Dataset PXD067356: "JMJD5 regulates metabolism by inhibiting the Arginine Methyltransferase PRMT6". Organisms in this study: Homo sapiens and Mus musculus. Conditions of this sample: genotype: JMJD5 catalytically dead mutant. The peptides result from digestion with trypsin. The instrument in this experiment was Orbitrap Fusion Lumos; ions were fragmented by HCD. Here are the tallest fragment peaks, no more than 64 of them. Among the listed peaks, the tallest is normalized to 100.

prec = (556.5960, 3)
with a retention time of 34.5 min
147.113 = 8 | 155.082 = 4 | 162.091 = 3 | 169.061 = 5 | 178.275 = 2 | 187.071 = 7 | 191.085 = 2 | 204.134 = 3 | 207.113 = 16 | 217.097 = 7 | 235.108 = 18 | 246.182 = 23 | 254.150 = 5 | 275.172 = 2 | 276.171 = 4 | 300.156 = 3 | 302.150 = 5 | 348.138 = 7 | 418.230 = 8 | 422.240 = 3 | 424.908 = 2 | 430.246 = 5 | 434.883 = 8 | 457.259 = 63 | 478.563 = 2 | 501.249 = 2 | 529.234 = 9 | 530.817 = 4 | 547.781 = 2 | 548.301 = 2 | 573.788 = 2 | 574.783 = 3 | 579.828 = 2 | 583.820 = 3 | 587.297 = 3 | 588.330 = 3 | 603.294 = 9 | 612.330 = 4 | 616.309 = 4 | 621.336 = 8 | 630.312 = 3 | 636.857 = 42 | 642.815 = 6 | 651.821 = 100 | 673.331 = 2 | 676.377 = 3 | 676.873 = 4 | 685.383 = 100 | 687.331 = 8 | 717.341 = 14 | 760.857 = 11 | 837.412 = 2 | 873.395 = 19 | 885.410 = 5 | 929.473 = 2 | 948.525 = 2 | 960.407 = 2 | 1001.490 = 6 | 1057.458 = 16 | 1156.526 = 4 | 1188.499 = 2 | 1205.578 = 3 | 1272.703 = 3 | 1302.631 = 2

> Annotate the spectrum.
* 147.113 = y1
* 246.182 = y2
* 418.230 = y4
* 630.312 = y6
* 687.331 = y7
* 873.395 = y9
* 1001.490 = y10
* 501.249 = y10^2
* 574.783 = y11^2
* 1205.578 = y12
* 603.294 = y12^2
* 1302.631 = y13
* 651.821 = y13^2
* 434.883 = y13^3
* 717.341 = y14^2
* 478.563 = y14^3
* 760.857 = y15^2
* 235.108 = b2
* 642.815 = y13-18^2
* 217.097 = b2-18
* 348.138 = b3-18
* 207.113 = a2
* 155.082 = int. PG
* 276.171 = int. FK
* 302.150 = int. PGF
* 430.246 = int. PGFK
* 616.309 = int. PGFKGE

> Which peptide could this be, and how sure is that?
FSMPGFKGEGPDGDVK
Match probability: 99%
Probably mixed in: EGIPPDQQRLIFAGK [z=3] - b2 187.071, y2 204.134, y3 275.172, b3 300.156, y4 422.240, y11 1272.703